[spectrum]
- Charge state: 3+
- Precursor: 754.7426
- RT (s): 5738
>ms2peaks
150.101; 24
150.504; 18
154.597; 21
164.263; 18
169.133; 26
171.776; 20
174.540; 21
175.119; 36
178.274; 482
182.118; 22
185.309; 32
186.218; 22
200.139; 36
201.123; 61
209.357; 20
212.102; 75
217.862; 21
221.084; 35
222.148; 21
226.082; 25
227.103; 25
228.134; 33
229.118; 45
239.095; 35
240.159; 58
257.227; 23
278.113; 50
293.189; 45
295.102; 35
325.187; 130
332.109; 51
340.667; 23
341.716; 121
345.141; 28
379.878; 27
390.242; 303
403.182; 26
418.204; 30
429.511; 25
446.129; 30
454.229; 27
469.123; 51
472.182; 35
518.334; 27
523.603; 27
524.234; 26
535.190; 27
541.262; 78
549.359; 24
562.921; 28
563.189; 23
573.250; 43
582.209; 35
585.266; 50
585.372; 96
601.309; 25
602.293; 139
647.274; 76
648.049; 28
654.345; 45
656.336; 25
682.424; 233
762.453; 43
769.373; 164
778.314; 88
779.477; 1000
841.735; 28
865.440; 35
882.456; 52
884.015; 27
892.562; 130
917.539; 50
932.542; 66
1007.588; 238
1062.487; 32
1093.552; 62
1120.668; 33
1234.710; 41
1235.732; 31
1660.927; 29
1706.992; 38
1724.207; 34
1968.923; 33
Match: YNPNLPVTENIDLPPPLLSR
Certainty: secure
Next best: -
Mods: none | Cleavages seen: 10 of 19 | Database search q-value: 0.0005 | Protein's organism: Saccharomyces cerevisiae | Precursor neutral mass: 2261.206 Da | Residues the ladder does not order: Y1-N2, P3-L5, P6-E9, P16-S19
Peaks accounted for: 175.119 -> y1, 200.139 -> internal NL-CO, 201.123 -> internal VT, 212.102 -> internal NP, 228.134 -> internal NL, 229.118 -> internal ID, 278.113 -> b2, 293.189 -> y5^2, 325.187 -> internal PNL, 341.716 -> y6^2, 345.141 -> internal TEN, 390.242 -> y7^2, 472.182 -> b4-NH3, 518.334 -> internal PPPLL, 541.262 -> internal PVTEN, 585.266 -> b5-NH3, 585.372 -> y5, 602.293 -> b5, 654.345 -> internal PVTENI, 682.424 -> y6, 762.453 -> y7-NH3, 779.477 -> y7, 892.562 -> y8, 1007.588 -> y9, 1120.668 -> y10, 1234.710 -> y11, 1660.927 -> y15

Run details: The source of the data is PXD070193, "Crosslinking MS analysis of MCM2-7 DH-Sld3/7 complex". The specimen is from Saccharomyces cerevisiae. Sample details: run type: fraction series; material: purified MCM2-7 double hexamer-Sld3/Sld7 protein complex; treatment: BS3 crosslinking; dose: 5 mM BS3; extract: tryptic peptides, size exclusion enriched crosslinked peptides; fraction: SEC fraction 9. The digest was prepared with trypsin. Mass spectrometer used: Orbitrap Fusion Lumos.